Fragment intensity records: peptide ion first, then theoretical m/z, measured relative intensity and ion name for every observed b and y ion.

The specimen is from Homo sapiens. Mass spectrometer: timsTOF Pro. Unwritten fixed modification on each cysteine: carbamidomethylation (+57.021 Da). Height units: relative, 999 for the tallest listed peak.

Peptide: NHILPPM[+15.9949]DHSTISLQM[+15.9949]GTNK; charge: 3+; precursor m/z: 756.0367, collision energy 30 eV
#1 252.109; 973 b(2)
#2 365.193; 610 b(3)
#3 478.277; 619 b(4)
#4 566.260; 725 y(5)
#5 686.838; 637 b(12)++
#6 807.403; 380 y(7)
#7 894.916; 999 y(16)++
#8 952.953; 760 b(17)++
#9 1008.000; 177 y(18)++
#10 1195.599; 469 y(11)

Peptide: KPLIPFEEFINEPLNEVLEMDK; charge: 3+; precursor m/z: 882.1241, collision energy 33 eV
#1 393.180; 502 y(3)
#2 452.323; 113 b(4)
#3 477.768; 517 b(8)++
#4 522.223; 266 y(4)
#5 551.303; 610 b(9)++
#6 594.302; 999 y(10)++
#7 607.845; 807 b(10)++
#8 635.307; 566 y(5)
#9 658.824; 236 y(11)++
#10 664.866; 477 b(11)++
#11 729.387; 472 b(12)++
#12 734.375; 290 y(6)
#13 772.387; 596 y(13)++
#14 825.487; 458 b(7)
#15 834.456; 684 b(14)++
#16 863.418; 221 y(7)
#17 954.529; 472 b(8)
#18 955.999; 143 b(16)++
#19 977.461; 394 y(8)
#20 1062.075; 482 b(18)++
#21 1090.545; 285 y(9)
#22 1101.598; 364 b(9)
#23 1187.598; 290 y(10)
#24 1210.109; 394 y(20)++
#25 1214.682; 256 b(10)
#26 1316.640; 384 y(11)

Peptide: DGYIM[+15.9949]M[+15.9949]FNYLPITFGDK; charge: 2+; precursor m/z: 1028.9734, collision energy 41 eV
#1 319.161; 999 y(3)
#2 466.230; 721 y(4)
#3 567.277; 611 y(5)
#4 596.238; 407 b(5)
#5 777.414; 574 y(7)
#6 890.498; 601 y(8)
#7 1053.562; 324 y(9)
#8 1167.604; 268 y(10)

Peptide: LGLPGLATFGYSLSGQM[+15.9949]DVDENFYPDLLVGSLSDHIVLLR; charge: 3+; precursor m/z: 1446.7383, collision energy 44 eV
#1 551.355; 633 b(6)
#2 622.392; 466 b(7)
#3 723.440; 688 b(8)
#4 874.009; 400 y(16)++
#5 1152.674; 655 y(10)
#6 1308.763; 999 y(12)

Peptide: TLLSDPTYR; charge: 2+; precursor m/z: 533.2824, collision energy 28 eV
#1 215.139; 487 b(2)
#2 536.283; 999 y(4)
#3 651.310; 410 y(5)
#4 738.342; 973 y(6)
#5 851.426; 455 y(7)

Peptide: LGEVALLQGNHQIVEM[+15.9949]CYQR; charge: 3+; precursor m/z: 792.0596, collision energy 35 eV
#1 300.155; 719 b(3)
#2 399.224; 352 b(4)
#3 470.261; 999 b(5)
#4 501.213; 578 y(7)++
#5 583.345; 327 b(6)
#6 626.271; 196 y(4)
#7 630.838; 287 b(12)++
#8 687.380; 367 b(13)++
#9 690.313; 392 y(10)++
#10 696.429; 465 b(7)
#11 773.307; 178 y(5)
#12 775.846; 370 y(12)++
#13 801.436; 247 b(15)++
#14 824.488; 131 b(8)
#15 839.875; 469 y(13)++
#16 896.417; 330 y(14)++
#17 902.349; 320 y(6)
#18 952.959; 309 y(15)++
#19 988.477; 487 y(16)++
#20 1001.418; 116 y(7)
#21 1038.012; 490 y(17)++
#22 1100.530; 287 b(19)++
#23 1131.044; 378 y(19)++

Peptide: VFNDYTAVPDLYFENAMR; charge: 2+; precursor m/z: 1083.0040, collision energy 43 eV
#1 361.187; 933 b(3)
#2 476.214; 839 b(4)
#3 491.239; 641 y(4)
#4 620.282; 801 y(5)
#5 639.277; 481 b(5)
#6 767.350; 613 y(6)
#7 811.362; 792 b(7)
#8 910.430; 490 b(8)
#9 930.414; 999 y(7)
#10 1255.578; 396 y(10)
#11 1425.683; 85 y(12)

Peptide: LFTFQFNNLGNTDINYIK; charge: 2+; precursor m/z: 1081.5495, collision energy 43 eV
#1 423.260; 650 y(3)
#2 509.276; 481 b(4)
#3 537.303; 999 y(4)
#4 637.334; 519 b(5)
#5 650.387; 537 y(5)
#6 765.414; 679 y(6)
#7 980.505; 377 y(8)
#8 1037.526; 801 y(9)
#9 1125.573; 594 b(9)
#10 1264.653; 330 y(11)
#11 1378.696; 490 y(12)

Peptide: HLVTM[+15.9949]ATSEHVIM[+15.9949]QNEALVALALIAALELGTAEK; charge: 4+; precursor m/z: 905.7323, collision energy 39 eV
#1 350.219; 489 b(3)
#2 448.240; 326 y(4)
#3 505.262; 489 y(5)
#4 611.798; 623 b(11)++
#5 618.346; 503 y(6)
#6 650.380; 786 y(13)++
#7 747.388; 418 y(7)
#8 860.472; 517 y(8)
#9 931.509; 205 y(9)
#10 962.948; 517 b(17)++
#11 1002.547; 135 y(10)
#12 1019.490; 999 b(18)++
#13 1104.543; 751 b(20)++
#14 1115.631; 177 y(11)
#15 1299.752; 269 y(13)

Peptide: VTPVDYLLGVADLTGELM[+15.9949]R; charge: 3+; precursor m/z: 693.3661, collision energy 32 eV
#1 475.734; 656 y(8)++
#2 560.787; 313 y(10)++
#3 564.281; 999 y(4)
#4 589.298; 500 y(11)++
#5 621.302; 530 y(5)
#6 675.335; 662 b(6)
#7 702.382; 963 y(13)++
#8 722.350; 301 y(6)
#9 788.419; 554 b(7)
#10 835.434; 572 y(7)
#11 901.503; 223 b(8)
#12 939.487; 523 y(17)++
#13 950.461; 313 y(8)
#14 958.524; 572 b(9)
#15 1021.498; 325 y(9)

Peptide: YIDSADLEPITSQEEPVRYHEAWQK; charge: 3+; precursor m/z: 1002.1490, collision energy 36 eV
#1 277.155; 894 b(2)
#2 479.214; 879 b(4)
#3 550.251; 240 b(5)
#4 661.330; 473 y(5)
#5 778.362; 579 b(7)
#6 907.404; 759 b(8)
#7 1004.457; 999 b(9)
#8 1049.521; 676 y(17)++
#9 1114.043; 631 y(18)++
#10 1263.617; 421 y(21)++
#11 1365.638; 458 b(23)++

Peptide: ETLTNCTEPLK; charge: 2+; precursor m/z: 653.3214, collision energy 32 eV
#1 231.098; 723 b(2)
#2 260.197; 535 y(2)
#3 344.182; 458 b(3)
#4 357.250; 535 y(3)
#5 445.229; 500 b(4)
#6 486.292; 488 y(4)
#7 587.340; 611 y(5)
#8 719.303; 194 b(6)
#9 747.371; 999 y(6)
#10 861.413; 635 y(7)
#11 962.461; 770 y(8)
#12 1075.545; 71 y(9)

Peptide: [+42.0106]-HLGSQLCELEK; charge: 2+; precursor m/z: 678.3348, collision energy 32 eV
#1 276.155; 999 y(2)
#2 389.239; 562 y(3)
#3 518.282; 644 y(4)
#4 565.273; 466 b(5)
#5 678.313; 570 y(5)
#6 678.357; 488 b(6)
#7 838.388; 659 b(7)
#8 967.430; 674 b(8)
#9 1080.514; 422 b(9)
#10 1209.557; 866 b(10)